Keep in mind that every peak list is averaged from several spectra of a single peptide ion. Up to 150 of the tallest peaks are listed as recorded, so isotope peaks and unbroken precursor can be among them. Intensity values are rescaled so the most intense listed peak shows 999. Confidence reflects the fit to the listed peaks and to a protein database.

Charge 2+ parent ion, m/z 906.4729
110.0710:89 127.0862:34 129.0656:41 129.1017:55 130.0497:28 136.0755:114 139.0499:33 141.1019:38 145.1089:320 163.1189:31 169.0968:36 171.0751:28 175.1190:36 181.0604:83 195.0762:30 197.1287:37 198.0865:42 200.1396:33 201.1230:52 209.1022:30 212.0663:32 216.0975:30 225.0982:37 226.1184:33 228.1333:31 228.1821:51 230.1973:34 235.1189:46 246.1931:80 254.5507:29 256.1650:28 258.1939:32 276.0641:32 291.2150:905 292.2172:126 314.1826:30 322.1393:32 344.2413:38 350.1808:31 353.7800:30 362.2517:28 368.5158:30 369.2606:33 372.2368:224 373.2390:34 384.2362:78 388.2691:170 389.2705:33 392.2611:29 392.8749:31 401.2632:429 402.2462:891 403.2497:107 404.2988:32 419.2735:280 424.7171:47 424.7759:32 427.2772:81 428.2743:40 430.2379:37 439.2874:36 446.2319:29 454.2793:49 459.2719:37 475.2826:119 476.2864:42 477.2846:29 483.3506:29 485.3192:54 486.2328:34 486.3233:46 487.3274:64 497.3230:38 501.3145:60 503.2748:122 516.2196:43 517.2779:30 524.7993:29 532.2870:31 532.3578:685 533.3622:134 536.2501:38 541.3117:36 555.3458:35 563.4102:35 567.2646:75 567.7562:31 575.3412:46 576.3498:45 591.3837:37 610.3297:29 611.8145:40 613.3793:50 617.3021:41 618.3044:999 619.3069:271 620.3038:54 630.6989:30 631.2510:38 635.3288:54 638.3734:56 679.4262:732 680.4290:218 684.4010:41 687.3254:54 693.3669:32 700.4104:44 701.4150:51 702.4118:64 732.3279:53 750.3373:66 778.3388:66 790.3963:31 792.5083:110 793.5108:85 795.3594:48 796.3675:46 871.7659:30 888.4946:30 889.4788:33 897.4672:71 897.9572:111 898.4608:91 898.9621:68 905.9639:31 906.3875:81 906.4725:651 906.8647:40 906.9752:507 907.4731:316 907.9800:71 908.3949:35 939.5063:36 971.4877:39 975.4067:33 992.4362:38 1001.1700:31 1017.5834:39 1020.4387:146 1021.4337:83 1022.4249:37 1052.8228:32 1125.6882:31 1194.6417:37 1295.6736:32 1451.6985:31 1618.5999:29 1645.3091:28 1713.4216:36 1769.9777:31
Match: [iTRAQ4plex]-LNMDC[Carbamidomethyl]QNIFIQK[iTRAQ4plex]
P(correct): 99%
Competing matches: none close
PTMs: an iTRAQ 4-plex tag on the N-terminus, carbamidomethylation on C5 and an iTRAQ 4-plex tag on K12 | Monoisotopic mass: 1810.9313 Da | Backbone bonds with an ion: 10 of 11 | Order taken from the database: Q6-N7
What each peak is:
618.3044 → b4+
291.2150 → y1+
402.2462 → y2-NH3+
679.4262 → y4+
532.3578 → y3+
906.4725 → prec++
906.9752 → prec++ 13C
401.2632 → y2-H2O+
145.1089 → whole tag
907.4731 → prec++ 13C2
419.2735 → y2+
619.3069 → b4+ 13C
372.2368 → b2+
680.4290 → y4+ 13C
1020.4387 → b7+
533.3622 → y3+ 13C
292.2172 → y1+ 13C
503.2748 → b3+
475.2826 → a3+
897.9572 → prec-NH3++
792.5083 → y5+
403.2497 → y2-NH3+ 13C
898.4608 → prec-NH3++ 13C
793.5108 → y5+ 13C
1021.4337 → b7+ 13C
907.9800 → prec++ 13C3
897.4672 → prec-H2O++
898.9621 → prec-NH3++ 13C2
750.3373 → a5+
778.3388 → b5+
620.3038 → b4+ 13C2
516.2196 → internal C[Carbamidomethyl]QNI
476.2864 → a3+ 13C
1017.5834 → y7-NH3+
992.4362 → a7+
344.2413 → a2+
1022.4249 → b7+ 13C2
1194.6417 → y8+
230.1973 → a1+
373.2390 → b2+ 13C
200.1396 → internal NI-CO
258.1939 → b1+
276.0641 → internal DC[Carbamidomethyl]
228.1333 → internal NI

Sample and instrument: The sample was taken from Plasmodium falciparum. Ions fragmented via HCD.